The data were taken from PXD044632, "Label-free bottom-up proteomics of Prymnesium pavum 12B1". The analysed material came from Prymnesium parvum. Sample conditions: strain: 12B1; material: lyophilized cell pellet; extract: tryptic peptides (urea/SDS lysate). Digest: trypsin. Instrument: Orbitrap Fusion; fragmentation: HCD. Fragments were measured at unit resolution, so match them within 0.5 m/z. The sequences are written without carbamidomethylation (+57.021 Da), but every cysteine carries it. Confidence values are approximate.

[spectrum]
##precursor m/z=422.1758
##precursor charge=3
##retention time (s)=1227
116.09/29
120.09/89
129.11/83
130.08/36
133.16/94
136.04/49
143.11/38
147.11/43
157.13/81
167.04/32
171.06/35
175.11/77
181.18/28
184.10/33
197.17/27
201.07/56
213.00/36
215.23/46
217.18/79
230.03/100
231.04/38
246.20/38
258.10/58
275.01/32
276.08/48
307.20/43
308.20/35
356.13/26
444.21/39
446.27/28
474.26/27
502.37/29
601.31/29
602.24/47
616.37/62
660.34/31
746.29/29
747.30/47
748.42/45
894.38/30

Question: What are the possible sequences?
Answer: CNPFGGTSHCK (confident, 98%)

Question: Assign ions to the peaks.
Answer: a1+ 133.16 | immonium F 120.09 | y1-H2O+ 129.11 | y2+ 307.20 | y1+ 147.11 | y3+ 444.21 | b2+ 275.01 | b4-NH3+ 502.37 | y7+ 746.29

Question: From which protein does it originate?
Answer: 40S ribosomal protein S23 (AB1Y20_021097, A0AB34JIM7), residues 74 to 84.